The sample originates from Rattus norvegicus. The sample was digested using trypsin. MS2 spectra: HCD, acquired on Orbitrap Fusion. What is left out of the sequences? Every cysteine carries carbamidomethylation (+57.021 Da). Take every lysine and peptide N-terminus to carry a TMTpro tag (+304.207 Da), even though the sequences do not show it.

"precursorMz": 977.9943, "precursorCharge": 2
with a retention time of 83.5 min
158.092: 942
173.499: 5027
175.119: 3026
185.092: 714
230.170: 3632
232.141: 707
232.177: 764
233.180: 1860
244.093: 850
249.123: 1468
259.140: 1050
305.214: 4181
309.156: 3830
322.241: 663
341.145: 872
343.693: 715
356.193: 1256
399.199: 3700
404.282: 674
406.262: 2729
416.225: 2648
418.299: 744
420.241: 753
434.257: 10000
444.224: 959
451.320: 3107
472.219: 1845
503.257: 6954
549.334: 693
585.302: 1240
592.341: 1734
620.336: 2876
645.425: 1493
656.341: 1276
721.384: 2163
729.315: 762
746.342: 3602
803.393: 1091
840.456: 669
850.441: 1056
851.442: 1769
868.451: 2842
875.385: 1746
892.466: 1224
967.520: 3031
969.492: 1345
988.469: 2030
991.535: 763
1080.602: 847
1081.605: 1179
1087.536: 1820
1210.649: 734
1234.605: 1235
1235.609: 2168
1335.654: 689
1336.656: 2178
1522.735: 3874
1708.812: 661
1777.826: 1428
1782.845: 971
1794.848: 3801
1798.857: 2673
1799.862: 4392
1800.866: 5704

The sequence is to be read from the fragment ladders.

The precursor ion (m/z 977.9943, charge 2+) has a neutral mass of 1953.974 Da.

y series, read from the C-terminus, starting from water plus a proton (19.018):
y1 175.119: +156.101 = R
y2 232.141: +57.022 = G
y4 416.225: +184.084 = perhaps P + S (order unknown)
y5 503.257: +87.032 = S
y7 746.342: +243.085 = perhaps D + Q, or E + N, or G + W (order unknown)
y8 875.385: +129.043 = E
y9 988.469: +113.084 = L/I
y10 1087.536: +99.067 = V
y11 1234.605: +147.069 = F
y12 1335.654: +101.049 = T
Beyond the last y ion, up to the whole peptide (MH+): 619.33 = perhaps E + W, after taking off the terminal +304.21 (order unknown)

Take a proton (1.007) as the start and read the b series from the N-terminus:
b1 434.257: +433.250 = E with the terminal +304.21
b2 620.336: +186.079 = W
b3 721.384: +101.048 = T
b4 868.451: +147.067 = F
b5 967.520: +99.069 = V
b6 1080.602: +113.082 = L/I

These steps get as far as EWTFVLE(243.085 Da)S(184.084 Da)GR, leaving the gaps open. Mass does not tell L from I, so L stands for either.

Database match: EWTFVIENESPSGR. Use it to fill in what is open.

243.085 Da is NE, whose residues add up to 243.086.
184.084 Da is PS, whose residues add up to 184.085.
The peptide's calculated mass is 1953.976 Da.

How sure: almost certain
Peak assignments: 158.09 is y1-NH3, 175.12 is y1, 185.09 is SP internal, 232.14 is y2, 244.09 is EN internal, 249.12 is TF internal, 305.21 is whole tag, 399.20 is y4-NH3, 406.26 is a1, 416.23 is y4, 434.26 is b1, 503.26 is y5, 592.34 is a2, 620.34 is b2, 721.38 is b3, 729.32 is y7-NH3, 746.34 is y7, 840.46 is a4, 850.44 is b4-H2O, 868.45 is b4, 875.39 is y8, 967.52 is b5, 988.47 is y9, 1080.60 is b6, 1087.54 is y10, 1234.61 is y11, 1335.65 is y12, 1522.74 is b10-NH3